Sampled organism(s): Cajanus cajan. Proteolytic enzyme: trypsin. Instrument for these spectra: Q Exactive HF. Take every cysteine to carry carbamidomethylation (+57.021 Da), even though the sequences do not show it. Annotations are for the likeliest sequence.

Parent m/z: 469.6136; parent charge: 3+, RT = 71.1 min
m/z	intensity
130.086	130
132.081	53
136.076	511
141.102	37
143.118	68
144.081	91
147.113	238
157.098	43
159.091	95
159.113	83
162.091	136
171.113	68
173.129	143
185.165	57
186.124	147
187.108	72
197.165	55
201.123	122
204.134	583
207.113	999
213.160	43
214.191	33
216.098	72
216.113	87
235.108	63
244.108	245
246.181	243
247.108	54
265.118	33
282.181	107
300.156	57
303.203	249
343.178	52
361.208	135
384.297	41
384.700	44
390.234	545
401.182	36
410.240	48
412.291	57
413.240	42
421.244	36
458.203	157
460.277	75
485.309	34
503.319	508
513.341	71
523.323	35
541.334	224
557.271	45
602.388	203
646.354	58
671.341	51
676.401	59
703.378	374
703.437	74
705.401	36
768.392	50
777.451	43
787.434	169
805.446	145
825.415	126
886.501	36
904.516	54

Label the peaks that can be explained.
* 147.11 = y1
* 204.13 = y2
* 303.20 = y3
* 390.23 = y4
* 503.32 = y5
* 602.39 = y6
* 703.44 = y7
* 412.29 = b4
* 541.33 = b5
* 805.45 = b7
* 904.52 = b8
* 130.09 = y1-NH3
* 186.12 = y2-H2O
* 187.11 = y2-NH3
* 485.31 = y5-H2O
* 282.18 = b3-NH3
* 141.10 = b3-H2O 2+
* 523.32 = b5-H2O
* 787.43 = b7-H2O
* 886.50 = b8-H2O
* 214.19 = a2
* 384.30 = a4
* 513.34 = a5
* 777.45 = a7
* 143.12 = LG-CO internal
* 157.10 = VG internal
* 171.11 = LG internal
* 173.13 = TV-CO internal
* 185.17 = VI-CO internal
* 201.12 = TV internal
* 213.16 = VI internal
* 247.11 = YT-H2O internal
* 265.12 = YT internal
* 300.16 = GLE internal
* 413.24 = LGLE internal
* 136.08 = immonium Y

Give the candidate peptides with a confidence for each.
KLGLEYTVISVGK (prob. 99%)

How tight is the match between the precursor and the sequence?
m/z calculated: 469.6133. Resulting error: +0.6 ppm.

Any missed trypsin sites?
1, namely after K1.